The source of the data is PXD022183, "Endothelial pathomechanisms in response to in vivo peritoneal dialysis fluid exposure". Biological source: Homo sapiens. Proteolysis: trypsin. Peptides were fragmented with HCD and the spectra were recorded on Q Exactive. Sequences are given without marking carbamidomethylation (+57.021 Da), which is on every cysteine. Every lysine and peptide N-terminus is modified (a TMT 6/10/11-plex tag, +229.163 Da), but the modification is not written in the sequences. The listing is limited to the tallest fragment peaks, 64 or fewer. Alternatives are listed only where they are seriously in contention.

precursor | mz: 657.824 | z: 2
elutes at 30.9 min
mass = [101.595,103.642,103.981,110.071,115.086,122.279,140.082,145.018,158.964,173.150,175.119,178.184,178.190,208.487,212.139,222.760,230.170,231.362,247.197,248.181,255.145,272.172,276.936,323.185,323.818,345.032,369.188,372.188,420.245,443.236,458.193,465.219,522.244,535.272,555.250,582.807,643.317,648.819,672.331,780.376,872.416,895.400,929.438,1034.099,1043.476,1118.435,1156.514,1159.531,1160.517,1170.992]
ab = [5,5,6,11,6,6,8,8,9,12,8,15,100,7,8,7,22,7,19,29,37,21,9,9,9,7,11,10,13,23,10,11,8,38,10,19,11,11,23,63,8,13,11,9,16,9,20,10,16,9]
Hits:
- W[+3.9949]DHAEGNPR (prob. 0.90)
Calculated mass: 1313.6316 Da | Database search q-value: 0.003 | Protein match: Collagen alpha-1(XII) chain (COL12A1, Q99715) | Residues: 1864-1872 | Protein's organism: Homo sapiens | Neutral mass: 1313.633 Da
Fragment assignments: 780.376 [y7], 535.272 [b2], 255.145 [y2-NH3], 672.331 [b3], 443.236 [y4], 230.170 [tag ion], 272.172 [y2], 1043.476 [b7], 420.245 [b1], 895.400 [y8], 648.819 [p-H2O++], 369.188 [y3-NH3], 465.219 [b6++], 110.071 [H immonium], 929.438 [b6], 643.317 [y6], 555.250 [y5-NH3], 372.188 [b4++], 175.119 [y1], 872.416 [b5], 522.244 [b7++]